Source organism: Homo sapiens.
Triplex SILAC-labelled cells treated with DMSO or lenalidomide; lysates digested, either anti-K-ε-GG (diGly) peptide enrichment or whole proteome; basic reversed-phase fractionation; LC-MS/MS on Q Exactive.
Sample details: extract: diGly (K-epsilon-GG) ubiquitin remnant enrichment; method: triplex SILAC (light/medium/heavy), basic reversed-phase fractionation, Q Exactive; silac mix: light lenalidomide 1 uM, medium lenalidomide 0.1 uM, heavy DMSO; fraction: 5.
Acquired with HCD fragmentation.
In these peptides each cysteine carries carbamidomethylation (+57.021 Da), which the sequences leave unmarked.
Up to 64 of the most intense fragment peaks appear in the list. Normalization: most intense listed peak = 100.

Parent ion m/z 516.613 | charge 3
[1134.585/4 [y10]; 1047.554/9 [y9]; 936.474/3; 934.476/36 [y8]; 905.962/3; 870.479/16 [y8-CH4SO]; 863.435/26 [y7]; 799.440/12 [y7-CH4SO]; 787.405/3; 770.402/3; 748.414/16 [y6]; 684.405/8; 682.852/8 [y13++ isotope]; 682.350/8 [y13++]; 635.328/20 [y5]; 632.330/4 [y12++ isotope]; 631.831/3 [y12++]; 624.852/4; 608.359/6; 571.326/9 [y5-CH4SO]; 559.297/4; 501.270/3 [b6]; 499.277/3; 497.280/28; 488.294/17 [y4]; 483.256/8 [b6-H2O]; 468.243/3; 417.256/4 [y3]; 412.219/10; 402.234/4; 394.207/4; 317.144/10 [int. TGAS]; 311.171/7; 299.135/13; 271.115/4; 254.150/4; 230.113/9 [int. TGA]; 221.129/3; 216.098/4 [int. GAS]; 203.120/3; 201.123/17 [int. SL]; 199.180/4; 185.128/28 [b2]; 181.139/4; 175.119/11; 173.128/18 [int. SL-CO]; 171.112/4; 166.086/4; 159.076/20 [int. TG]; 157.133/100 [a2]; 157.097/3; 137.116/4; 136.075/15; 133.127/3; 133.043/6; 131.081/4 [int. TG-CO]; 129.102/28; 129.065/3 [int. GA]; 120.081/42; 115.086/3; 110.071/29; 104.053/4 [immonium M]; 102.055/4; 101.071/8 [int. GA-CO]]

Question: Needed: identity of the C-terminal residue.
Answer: Residue: asparagine (N).

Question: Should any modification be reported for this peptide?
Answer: Yes. Mods: oxidation on M11.

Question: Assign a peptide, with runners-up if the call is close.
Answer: AITGASLADIM[Oxidation]AKRN
Assignment confidence: 99%

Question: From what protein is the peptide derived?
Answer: Large ribosomal subunit protein eL24 (RPL24, P83731), residues 81 to 95.

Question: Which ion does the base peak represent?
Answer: Ion a2 is the peak at m/z 157.133: the first 2 residues (AI), charge 1+, minus CO.